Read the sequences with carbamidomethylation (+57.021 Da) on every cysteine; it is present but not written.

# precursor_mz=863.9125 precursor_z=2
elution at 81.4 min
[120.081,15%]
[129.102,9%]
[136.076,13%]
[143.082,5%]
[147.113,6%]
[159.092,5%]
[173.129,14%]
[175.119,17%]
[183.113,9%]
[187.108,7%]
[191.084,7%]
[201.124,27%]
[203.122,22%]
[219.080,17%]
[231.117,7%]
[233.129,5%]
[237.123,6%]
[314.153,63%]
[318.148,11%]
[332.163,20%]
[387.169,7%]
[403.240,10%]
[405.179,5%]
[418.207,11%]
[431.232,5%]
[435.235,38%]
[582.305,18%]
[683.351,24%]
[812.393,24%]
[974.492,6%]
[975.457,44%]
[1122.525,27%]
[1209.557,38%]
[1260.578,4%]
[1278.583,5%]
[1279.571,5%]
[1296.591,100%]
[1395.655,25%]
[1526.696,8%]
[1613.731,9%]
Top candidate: ISMVSSFYETFPYR, 0.99
Theoretical neutral mass: 1725.8072 Da | Error: +1.9 ppm | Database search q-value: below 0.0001 | Protein match: Serine hydroxymethyltransferase (SHMT2, D8LUA3) | Position in protein: 163-176 | Protein's organism: Ectocarpus siliculosus | Measured neutral mass: 1725.810 Da | Order taken from the database: P12-Y13
Fragment annotation:
[120.081,15%] "imm. F"
[129.102,9%] "none"
[136.076,13%] "imm. Y"
[143.082,5%] "none"
[147.113,6%] "none"
[159.092,5%] "none"
[173.129,14%] "a(2)"
[175.119,17%] "y(1)"
[183.113,9%] "b(2)-H2O"
[187.108,7%] "internal VS"
[191.084,7%] "internal SM-CO"
[201.124,27%] "b(2)"
[203.122,22%] "internal MV-CO"
[219.080,17%] "internal SM"
[231.117,7%] "internal MV"
[233.129,5%] "none"
[237.123,6%] "none"
[314.153,63%] "b(3)-H2O"
[318.148,11%] "internal SMV"
[332.163,20%] "b(3)"
[387.169,7%] "none"
[403.240,10%] "a(4)"
[405.179,5%] "internal SMVS"
[418.207,11%] "y(3)-NH3"
[431.232,5%] "b(4)"
[435.235,38%] "y(3)"
[582.305,18%] "y(4)"
[683.351,24%] "y(5)"
[812.393,24%] "y(6)"
[974.492,6%] "none"
[975.457,44%] "y(7)"
[1122.525,27%] "y(8)"
[1209.557,38%] "y(9)"
[1260.578,4%] "none"
[1278.583,5%] "y(10)-H2O"
[1279.571,5%] "y(10)-NH3"
[1296.591,100%] "y(10)"
[1395.655,25%] "y(11)"
[1526.696,8%] "y(12)"
[1613.731,9%] "y(13)"

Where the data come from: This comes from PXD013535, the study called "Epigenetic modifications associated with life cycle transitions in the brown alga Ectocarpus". The biological source of the sample is Ectocarpus siliculosus. Conditions of this sample: strain: Ec32; material: histones from isolated nuclei; extract: acid-extracted histones, SDS-PAGE gel band, protease digest. Digest: trypsin. The spectra come from Q Exactive HF-X, and fragmentation was by HCD.